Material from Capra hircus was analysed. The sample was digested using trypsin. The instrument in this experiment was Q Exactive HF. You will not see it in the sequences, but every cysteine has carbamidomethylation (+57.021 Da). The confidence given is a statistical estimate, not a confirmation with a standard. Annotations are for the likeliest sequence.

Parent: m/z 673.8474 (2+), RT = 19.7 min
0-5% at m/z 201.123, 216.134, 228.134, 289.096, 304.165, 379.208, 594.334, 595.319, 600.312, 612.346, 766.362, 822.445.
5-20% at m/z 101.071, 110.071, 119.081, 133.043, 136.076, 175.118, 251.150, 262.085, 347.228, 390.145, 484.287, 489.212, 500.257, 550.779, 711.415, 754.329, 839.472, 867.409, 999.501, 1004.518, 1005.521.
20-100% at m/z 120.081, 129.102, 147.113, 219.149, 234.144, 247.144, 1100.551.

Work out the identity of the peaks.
[(101.071, "imm(Q)"), (110.071, "imm(H)"), (120.081, "imm(F)"), (129.102, "y1-H2O"), (133.043, "imm(C(cam))"), (147.113, "y1"), (201.123, "VT internal"), (216.134, "y2-H2O"), (219.149, "a2"), (228.134, "QV internal"), (234.144, "y2"), (247.144, "b2"), (251.150, "HL internal"), (262.085, "TC internal"), (289.096, "CQ internal"), (347.228, "y3"), (379.208, "QHL internal"), (390.145, "TCQ internal"), (484.287, "y4"), (489.212, "VTCQ internal"), (500.257, "y8++"), (550.779, "y9++"), (594.334, "y5-H2O"), (595.319, "y5-NH3"), (600.312, "y10++"), (612.346, "y5"), (711.415, "y6"), (822.445, "y7-NH3"), (839.472, "y7"), (999.501, "y8"), (1100.551, "y9")]

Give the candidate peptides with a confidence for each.
FVTCQVQHLSK
Confidence: 99%

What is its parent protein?
Ig-like domain-containing protein (A0A452E2P1), residues 144 to 154.